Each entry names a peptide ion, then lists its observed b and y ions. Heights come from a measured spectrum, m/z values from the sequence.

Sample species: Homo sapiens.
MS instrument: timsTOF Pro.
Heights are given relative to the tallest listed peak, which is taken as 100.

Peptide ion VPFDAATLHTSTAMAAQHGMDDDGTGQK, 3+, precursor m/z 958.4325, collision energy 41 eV
275.171	34	y2
332.193	53	y3
344.197	26	b3
433.241	19	y4
459.224	60	b4
490.262	83	y5
527.272	24	b10++
530.261	21	b5
570.788	24	b11++
580.735	72	y11++
601.298	67	b6
605.289	61	y6
621.312	32	b12++
644.765	30	y12++
656.830	51	b13++
680.283	98	y13++
702.346	29	b7
715.802	18	y14++
720.316	73	y7
722.350	44	b14++
757.869	36	b15++
781.322	25	y15++
793.388	18	b16++
815.430	58	b8
816.841	31	y16++
835.343	19	y8
857.417	37	b17++
867.365	22	y17++
910.881	34	y18++
925.946	50	b18++
952.489	40	b9
954.457	57	b19++
961.404	32	y19++
966.383	53	y9
1019.977	21	b20++
1023.405	55	y10
1029.934	100	y20++
1053.536	28	b10
1077.491	26	b21++
1086.476	89	y21++
1135.004	26	b22++
1137.000	34	y22++
1140.568	27	b11
1160.464	48	y11
1172.518	30	y23++
1192.518	29	b23++
1208.037	60	y24++
1221.028	9	b24++
1241.616	15	b12
1265.550	38	y25++
1271.552	47	b25++
1288.522	18	y12
1300.063	26	b26++
1312.653	24	b13
1339.084	20	y26++
1359.559	7	y13
1364.092	38	b27++
1387.611	27	y27++
1430.596	4	y14
1443.694	7	b14
1514.731	16	b15
1561.637	18	y15
1585.768	7	b16
1632.674	4	y16

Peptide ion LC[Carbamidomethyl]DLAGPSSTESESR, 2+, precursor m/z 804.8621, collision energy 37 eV
274.122	70	b2
389.149	57	b3
478.226	100	y4
502.233	55	b4
573.270	91	b5
630.292	25	b6
708.316	89	y6
795.348	75	y7
979.433	21	y9
1036.454	43	y10
1107.491	97	y11
1220.575	31	y12
1335.602	81	y13

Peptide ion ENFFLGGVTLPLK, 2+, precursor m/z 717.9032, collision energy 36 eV
357.250	44	y3
391.161	29	b3
470.334	24	y4
571.381	35	y5
670.450	28	y6
727.471	29	y7
784.493	75	y8
897.577	100	y9
1044.645	28	y10
1191.714	9	y11

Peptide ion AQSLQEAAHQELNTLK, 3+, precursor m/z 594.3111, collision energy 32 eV
287.135	52	b3
361.245	41	y3
475.287	54	y4
562.807	78	y10++
588.372	44	y5
691.357	100	y12++
717.414	39	y6
747.899	51	y13++
761.368	23	b14++
791.415	83	y14++
799.394	32	b8
845.473	34	y7
982.532	28	y8
1053.569	34	y9

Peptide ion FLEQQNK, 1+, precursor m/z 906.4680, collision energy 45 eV
389.214	43	y3
390.202	53	b3
517.273	53	y4
518.261	47	b4
646.315	86	y5
646.320	42	b5
759.400	31	y6
760.362	100	b6

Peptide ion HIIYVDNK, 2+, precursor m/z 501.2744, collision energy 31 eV
251.150	71	b2
261.156	15	y2
364.234	100	b3
376.183	50	y3
475.251	46	y4
527.298	36	b4
626.366	42	b5
638.314	45	y5
741.393	32	b6
751.398	47	y6
864.483	43	y7

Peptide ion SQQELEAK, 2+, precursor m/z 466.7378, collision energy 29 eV
218.150	71	y2
347.193	44	y3
460.277	67	y4
589.319	100	y5
717.378	32	y6
845.436	59	y7

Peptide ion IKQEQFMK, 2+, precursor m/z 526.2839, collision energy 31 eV
553.280	79	y4
682.323	84	y5
774.414	54	b6
810.381	73	y6
905.455	100	b7
938.476	59	y7

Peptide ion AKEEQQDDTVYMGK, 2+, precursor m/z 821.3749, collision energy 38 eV
335.175	63	y3
498.238	81	y4
698.354	72	y6
714.342	100	b6
813.381	66	y7
928.408	83	y8
944.396	48	b8
1045.443	35	b9
1056.467	56	y9
1144.512	57	b10
1184.525	85	y10
1307.575	52	b11
1442.610	29	y12

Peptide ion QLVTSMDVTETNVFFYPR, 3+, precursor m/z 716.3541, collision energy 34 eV
272.172	35	y2
341.218	31	b3
435.235	34	y3
442.266	56	b4
582.303	18	y4
729.372	100	y5
775.365	25	b7
828.440	40	y6
874.434	22	b8
942.483	48	y7
975.482	13	b9
1043.531	36	y8
1172.573	36	y9
1273.621	4	y10
1372.690	23	y11

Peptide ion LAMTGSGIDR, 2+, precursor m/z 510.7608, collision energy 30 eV
290.146	22	y2
460.251	21	y4
547.283	18	y5
604.305	66	y6
705.353	100	y7
731.376	19	b8
836.393	36	y8
846.403	16	b9
907.430	34	y9

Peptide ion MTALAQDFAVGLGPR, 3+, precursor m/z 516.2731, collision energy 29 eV
233.095	60	b2
329.193	71	y3
499.299	100	y5
598.367	65	y6
669.404	67	y7
731.339	57	b7
816.473	48	y8
931.500	37	y9
1059.558	40	y10
1243.679	37	y12

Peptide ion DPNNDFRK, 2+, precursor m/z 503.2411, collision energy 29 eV
450.282	65	y3
556.200	64	b5
565.309	94	y4
679.352	49	y5
793.395	100	y6

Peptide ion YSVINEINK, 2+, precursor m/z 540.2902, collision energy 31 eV
261.156	100	y2
350.171	92	b3
617.325	52	y5
730.409	58	y6
829.478	79	y7
916.510	31	y8